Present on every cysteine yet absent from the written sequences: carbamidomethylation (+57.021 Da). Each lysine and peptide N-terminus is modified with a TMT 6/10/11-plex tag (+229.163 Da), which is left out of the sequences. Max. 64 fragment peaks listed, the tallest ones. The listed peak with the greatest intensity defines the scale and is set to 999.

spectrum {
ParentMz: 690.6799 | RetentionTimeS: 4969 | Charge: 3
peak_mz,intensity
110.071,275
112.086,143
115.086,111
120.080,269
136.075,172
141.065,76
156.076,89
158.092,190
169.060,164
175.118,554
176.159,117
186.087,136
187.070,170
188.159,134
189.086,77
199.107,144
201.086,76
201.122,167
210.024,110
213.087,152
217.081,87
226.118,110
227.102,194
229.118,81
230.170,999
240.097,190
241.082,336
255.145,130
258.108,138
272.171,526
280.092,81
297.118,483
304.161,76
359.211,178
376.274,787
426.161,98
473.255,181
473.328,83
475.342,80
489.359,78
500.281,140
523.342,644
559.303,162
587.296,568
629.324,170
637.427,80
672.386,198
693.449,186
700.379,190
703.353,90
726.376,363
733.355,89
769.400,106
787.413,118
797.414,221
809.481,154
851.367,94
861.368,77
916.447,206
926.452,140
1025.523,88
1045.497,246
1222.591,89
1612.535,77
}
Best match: ENNISEEVEAPEVEPR
Conf.: 0.99
Formula: C84[13C]4H141N22[15N]O34 | Theoretical neutral mass: 2069.0116 Da | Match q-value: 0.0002 | Source protein: mRNA (2'-O-methyladenosine-N(6)-)-methyltransferase (PCIF1, Q9H4Z3) | Taxon: Homo sapiens
Fragment ions: y1 = 175.118; y2 = 272.171; y4 = 500.281; y5 = 629.324; y6 = 726.376; y7 = 797.414; y8 = 926.452; y9 = 1025.523; b1 = 359.211; b2 = 473.255; b3 = 587.296; b4 = 700.379; b5 = 787.413; b6 = 916.447; b7 = 1045.497; y1-NH3 = 158.092; y2-NH3 = 255.145; y13-H2O++ = 733.355; b5-H2O = 769.400; a3 = 559.303; a4 = 672.386; imm(R-NH3) = 112.086; tag ion = 230.170

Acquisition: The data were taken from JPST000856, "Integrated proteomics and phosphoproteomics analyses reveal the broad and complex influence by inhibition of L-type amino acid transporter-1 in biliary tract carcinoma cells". Organism of origin: Homo sapiens. Sample conditions: strain: KKU-213; material: biliary tract cancer cells; extract: whole proteome. Digestion of the proteins employed trypsin. Acquisition instrument: Q Exactive.